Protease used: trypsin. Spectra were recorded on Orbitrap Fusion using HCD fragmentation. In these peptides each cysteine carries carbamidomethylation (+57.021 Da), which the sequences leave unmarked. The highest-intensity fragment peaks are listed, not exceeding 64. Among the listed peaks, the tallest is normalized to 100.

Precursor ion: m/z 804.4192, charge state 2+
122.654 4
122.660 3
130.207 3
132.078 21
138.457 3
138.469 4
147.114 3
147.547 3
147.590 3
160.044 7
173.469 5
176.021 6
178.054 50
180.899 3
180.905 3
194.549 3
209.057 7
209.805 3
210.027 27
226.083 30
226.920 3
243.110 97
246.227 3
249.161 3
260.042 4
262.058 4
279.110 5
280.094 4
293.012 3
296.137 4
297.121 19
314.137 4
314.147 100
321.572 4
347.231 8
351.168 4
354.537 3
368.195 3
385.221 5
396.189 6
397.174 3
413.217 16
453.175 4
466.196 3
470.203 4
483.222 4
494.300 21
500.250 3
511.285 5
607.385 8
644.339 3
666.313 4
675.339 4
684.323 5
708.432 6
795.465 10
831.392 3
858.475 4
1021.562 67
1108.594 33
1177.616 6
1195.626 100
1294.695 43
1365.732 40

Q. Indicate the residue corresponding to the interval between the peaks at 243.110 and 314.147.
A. For a gap of 71.037, the match is alanine (A), with residue mass 71.037.

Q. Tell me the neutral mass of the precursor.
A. In daltons, 1606.824, from (m/z − 1.00728) × 2.

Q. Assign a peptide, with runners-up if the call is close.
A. {"NQAVSSPESTIFSIK": 0.99}

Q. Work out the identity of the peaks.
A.
147.114	y1+
226.083	b2-NH3+
243.110	b2+
296.137	b3-H2O+
297.121	b3-NH3+
314.137	int(SPE)
314.147	b3+
347.231	y3+
385.221	a4+
396.189	b4-NH3+
413.217	b4+
483.222	b5-NH3+
494.300	y4+
500.250	b5+
511.285	y9++
607.385	y5+
675.339	int(PESTIF)
708.432	y6+
795.465	y7+
1021.562	y9+
1108.594	y10+
1177.616	y11-H2O+
1195.626	y11+
1294.695	y12+
1365.732	y13+

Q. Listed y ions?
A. y1, y3, y4, y5, y6, y7, y9, y10, y11, y12 and y13.

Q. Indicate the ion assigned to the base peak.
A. The peak at m/z 314.147 belongs to b3+, i.e. the first 3 residues (NQA), charge 1+.

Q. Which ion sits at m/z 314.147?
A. Peak at m/z 314.147, assigned b3+: the first 3 residues (NQA), charge 1+.

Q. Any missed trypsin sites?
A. None present.